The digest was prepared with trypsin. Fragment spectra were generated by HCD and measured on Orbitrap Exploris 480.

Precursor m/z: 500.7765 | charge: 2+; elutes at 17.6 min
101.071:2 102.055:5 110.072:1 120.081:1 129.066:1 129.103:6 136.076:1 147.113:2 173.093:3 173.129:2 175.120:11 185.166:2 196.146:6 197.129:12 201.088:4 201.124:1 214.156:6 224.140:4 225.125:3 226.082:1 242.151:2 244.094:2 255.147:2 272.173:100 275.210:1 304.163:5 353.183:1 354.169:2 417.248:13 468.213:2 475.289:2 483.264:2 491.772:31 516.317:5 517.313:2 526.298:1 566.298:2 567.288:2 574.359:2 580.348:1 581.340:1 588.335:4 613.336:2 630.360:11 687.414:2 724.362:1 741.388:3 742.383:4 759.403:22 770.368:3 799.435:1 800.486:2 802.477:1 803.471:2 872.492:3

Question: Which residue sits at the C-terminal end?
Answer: Arginine, R.

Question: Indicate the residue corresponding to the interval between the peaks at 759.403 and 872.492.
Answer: The residue matching the gap of 113.089 is leucine or isoleucine (L/I), residue mass 113.084.

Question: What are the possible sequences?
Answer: QLENVLER
Conf.: secure, 99%

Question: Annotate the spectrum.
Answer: 491.772 = precursor-H2O++, 759.403 = y6, 417.248 = y3, 175.120 = y1, 630.360 = y5, 214.156 = a2, 102.055 = imm(E), 516.317 = y4, 304.163 = y2, 742.383 = y6-NH3, 224.140 = b2-H2O, 225.125 = b2-NH3, 872.492 = y7, 741.388 = y6-H2O, 242.151 = b2, 613.336 = y5-NH3, 244.094 = int. EN, 468.213 = b4-NH3, 101.071 = a1, 566.298 = b5-H2O, 354.169 = b3-NH3, 353.183 = b3-H2O, 226.082 = int. EN-H2O

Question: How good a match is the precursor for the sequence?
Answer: Computed m/z 500.7747, giving +3.5 ppm error.

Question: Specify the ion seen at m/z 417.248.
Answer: The signal at m/z 417.248 corresponds to y3, namely the last 3 residues (LER), charge 1+.

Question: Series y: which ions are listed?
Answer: y1, y2, y3, y4, y5, y6 and y7.

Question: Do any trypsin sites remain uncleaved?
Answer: None present.